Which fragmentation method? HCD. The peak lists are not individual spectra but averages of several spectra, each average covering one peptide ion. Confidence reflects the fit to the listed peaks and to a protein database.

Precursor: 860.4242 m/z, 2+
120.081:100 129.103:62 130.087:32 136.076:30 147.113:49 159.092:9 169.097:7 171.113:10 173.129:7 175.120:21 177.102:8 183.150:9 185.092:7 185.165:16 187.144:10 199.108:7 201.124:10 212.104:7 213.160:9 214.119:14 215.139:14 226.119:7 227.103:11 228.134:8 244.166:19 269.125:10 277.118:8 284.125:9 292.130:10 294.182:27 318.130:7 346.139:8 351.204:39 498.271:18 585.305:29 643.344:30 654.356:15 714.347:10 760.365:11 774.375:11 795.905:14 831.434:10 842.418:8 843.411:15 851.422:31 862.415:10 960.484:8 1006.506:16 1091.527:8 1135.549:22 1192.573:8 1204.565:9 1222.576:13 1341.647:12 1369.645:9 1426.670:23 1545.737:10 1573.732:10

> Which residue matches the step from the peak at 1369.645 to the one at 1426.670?
The spacing comes out at 57.025. That corresponds to glycine (G), residue mass 57.021.

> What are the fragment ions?
y1 147.113, y2 294.182, y3 351.204, y4 498.271, y5 585.305, y6 714.347, y8 960.484, y9 1091.527, y10 1192.573, y13 2+ 795.905, b6 760.365, b8 1006.506, b9 1135.549, b10 1222.576, b11 1369.645, b12 1426.670, b13 1573.732, y1-H2O 129.103, y1-NH3 130.087, y7-H2O 843.411, b2-NH3 269.125, b10-H2O 1204.565, a11 1341.647, a13 1545.737, precursor-H2O 2+ 851.422, LT-CO internal 187.144, LT internal 215.139, FE internal 277.118, SFG internal 292.130, immonium F 120.081

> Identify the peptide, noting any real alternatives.
ERELTMVFESFGFK
Probability correct: 99%

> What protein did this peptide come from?
RNase adapter protein RapZ (rapZ, P0A894), residues 157 to 170.

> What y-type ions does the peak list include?
y1, y2, y3, y4, y5, y6, y8, y9, y10 and y13.

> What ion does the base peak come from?
The peak at m/z 120.081 comes from immonium F, that is, the immonium ion of phenylalanine.